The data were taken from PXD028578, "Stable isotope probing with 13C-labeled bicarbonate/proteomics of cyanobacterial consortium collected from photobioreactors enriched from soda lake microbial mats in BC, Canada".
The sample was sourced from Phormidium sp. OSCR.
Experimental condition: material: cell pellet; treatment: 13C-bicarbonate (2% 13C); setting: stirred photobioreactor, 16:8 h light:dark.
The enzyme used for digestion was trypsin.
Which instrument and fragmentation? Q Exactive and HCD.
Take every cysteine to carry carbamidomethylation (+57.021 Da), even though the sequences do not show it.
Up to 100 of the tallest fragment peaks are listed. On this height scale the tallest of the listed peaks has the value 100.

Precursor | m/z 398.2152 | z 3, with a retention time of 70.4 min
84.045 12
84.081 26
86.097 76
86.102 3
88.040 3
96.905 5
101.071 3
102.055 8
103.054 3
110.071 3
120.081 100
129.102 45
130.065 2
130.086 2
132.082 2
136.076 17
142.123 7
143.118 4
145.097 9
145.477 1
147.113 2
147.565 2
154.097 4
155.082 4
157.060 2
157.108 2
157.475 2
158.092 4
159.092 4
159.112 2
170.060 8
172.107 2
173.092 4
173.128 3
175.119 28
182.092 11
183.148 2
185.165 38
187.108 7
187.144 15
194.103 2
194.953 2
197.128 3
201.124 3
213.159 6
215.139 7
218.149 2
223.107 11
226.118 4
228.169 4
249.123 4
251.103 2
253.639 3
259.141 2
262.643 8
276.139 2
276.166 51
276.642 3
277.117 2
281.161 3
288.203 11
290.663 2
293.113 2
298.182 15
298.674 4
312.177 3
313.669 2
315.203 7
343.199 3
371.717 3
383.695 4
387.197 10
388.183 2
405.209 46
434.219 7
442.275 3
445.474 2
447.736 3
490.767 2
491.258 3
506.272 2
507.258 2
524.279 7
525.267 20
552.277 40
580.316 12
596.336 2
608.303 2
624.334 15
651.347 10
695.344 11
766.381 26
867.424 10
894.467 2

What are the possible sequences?
QAVKDVFETR, 0.99

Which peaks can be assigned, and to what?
[(84.045, "immonium E-H2O"), (84.081, "immonium K-NH3"), (88.040, "immonium D"), (101.071, "a1"), (102.055, "immonium E"), (120.081, "immonium F"), (157.108, "y1-H2O"), (158.092, "y1-NH3"), (172.107, "a2"), (175.119, "y1"), (182.092, "b2-H2O"), (194.103, "y3-H2O++"), (228.169, "int VK"), (249.123, "int FE-CO"), (259.141, "y2-NH3"), (262.643, "b5-H2O++"), (276.166, "y2"), (276.642, "y4++"), (277.117, "int FE"), (281.161, "b3-H2O"), (312.177, "b6-H2O++"), (343.199, "int VKD"), (387.197, "y3-H2O"), (388.183, "y3-NH3"), (405.209, "y3"), (447.736, "y7++"), (524.279, "b5-H2O"), (525.267, "b5-NH3"), (552.277, "y4"), (624.334, "b6-NH3"), (651.347, "y5"), (894.467, "y7")]

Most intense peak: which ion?
The peak at m/z 120.081 is assigned to immonium F, which represents the immonium ion of phenylalanine.